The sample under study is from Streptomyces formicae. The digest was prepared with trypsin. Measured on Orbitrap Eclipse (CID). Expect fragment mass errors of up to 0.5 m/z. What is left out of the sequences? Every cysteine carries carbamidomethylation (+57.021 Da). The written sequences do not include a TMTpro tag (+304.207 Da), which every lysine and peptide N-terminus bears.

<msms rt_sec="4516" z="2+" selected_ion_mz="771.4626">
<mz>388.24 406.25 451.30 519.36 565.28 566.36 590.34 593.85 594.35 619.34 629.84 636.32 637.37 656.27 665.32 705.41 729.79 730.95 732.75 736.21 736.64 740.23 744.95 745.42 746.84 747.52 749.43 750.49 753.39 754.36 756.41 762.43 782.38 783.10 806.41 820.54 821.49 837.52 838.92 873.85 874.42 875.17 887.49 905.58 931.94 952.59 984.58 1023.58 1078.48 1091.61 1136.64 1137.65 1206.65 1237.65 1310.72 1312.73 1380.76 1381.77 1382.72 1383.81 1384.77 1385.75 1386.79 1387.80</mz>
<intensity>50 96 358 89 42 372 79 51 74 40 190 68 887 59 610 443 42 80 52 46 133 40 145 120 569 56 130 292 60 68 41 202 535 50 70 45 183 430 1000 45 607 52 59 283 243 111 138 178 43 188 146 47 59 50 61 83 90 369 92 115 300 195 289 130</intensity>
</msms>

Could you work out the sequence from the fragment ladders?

The precursor, m/z 771.4626 with charge state 2+, has neutral mass 1540.911 Da.

y ions: C-terminus first, starting mass water plus a proton (19.018):
y1 451.30: +432.28 = K(+304.21)
y2 637.37: +186.07 = W
y3 736.64: +99.27 = V
y4 837.52: +100.88 = T
y5 952.59: +115.07 = D
y6 1023.58: +70.99 = A
y7 1136.64: +113.06 = L/I
Going from the last y ion to the whole peptide (MH+): 405.28 = T with the terminal +304.21

The b series goes from the N-terminus, and its starting value is a proton (1.007):
b1 406.25: +405.24 = T with the terminal +304.21
b2 519.36: +113.11 = L/I
b3 590.34: +70.98 = A
b4 705.41: +115.07 = D
b5 806.41: +101.00 = T
b6 905.58: +99.17 = V
b7 1091.61: +186.03 = W
Between the last b ion and the whole peptide (MH+ - H2O): 432.30 = K(+304.21)

Peptide match TIADTVWK; calc. mass 1540.911 Da. These steps cannot tell L from I.

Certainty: 99%
Identified fragments: y(1) = 451.30, y(2) = 637.37, y(3) = 736.64, y(4) = 837.52, y(5) = 952.59, y(6) = 1023.58, y(7) = 1136.64, b(1) = 406.25, b(2) = 519.36, b(3) = 590.34, b(4) = 705.41, b(5) = 806.41, b(6) = 905.58, b(7) = 1091.61, y(2)-H2O = 619.34, y(4)-NH3 = 820.54, b(6)-H2O = 887.49, prec-H2O++ = 762.43, y(7) M+1 = 1137.65